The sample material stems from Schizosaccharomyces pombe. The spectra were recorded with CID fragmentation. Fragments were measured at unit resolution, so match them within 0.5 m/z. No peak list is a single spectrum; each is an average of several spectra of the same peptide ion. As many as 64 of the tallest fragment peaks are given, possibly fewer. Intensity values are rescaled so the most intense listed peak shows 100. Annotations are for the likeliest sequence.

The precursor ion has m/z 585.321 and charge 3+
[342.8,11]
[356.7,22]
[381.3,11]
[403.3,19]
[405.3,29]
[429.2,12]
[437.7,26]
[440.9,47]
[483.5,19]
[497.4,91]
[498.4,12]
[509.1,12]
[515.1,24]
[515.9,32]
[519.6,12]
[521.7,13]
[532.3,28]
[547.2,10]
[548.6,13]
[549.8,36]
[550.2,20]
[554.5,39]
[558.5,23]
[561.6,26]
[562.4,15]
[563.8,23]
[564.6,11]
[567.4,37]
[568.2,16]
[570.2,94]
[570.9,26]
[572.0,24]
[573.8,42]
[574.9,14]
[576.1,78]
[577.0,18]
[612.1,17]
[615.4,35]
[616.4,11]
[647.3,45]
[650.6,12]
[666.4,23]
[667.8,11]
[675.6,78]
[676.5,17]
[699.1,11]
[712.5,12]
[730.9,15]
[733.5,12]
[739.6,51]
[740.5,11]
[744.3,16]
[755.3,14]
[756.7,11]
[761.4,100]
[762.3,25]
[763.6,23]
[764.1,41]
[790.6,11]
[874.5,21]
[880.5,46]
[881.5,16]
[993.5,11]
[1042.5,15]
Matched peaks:
mz,ion
761.4,y6+
570.2,y10++
497.4,b9++
675.6,y12++
739.6,y13++
440.9,b8++
880.5,b8+
647.3,y5+
554.5,b10++
615.4,b5+
405.3,b3+ or b7++
532.3,y4+
437.7,y7++
762.3,y6+ M+1
356.7,b6++
874.5,y7+
403.3,y3+
612.1,b11++
881.5,b8+ M+1
744.3,y6-NH3+
1042.5,y9+
521.7,y9++
712.5,b6+
790.6,b14++
381.3,y6++
616.4,b5+ M+1
Assignment: YLKPLPPAINDELDR
Probability: 99%
Could also be: none found
Theoretical neutral mass: 1752.9410 Da; Backbone bonds with an ion: 10 of 14; Taxon: Schizosaccharomyces pombe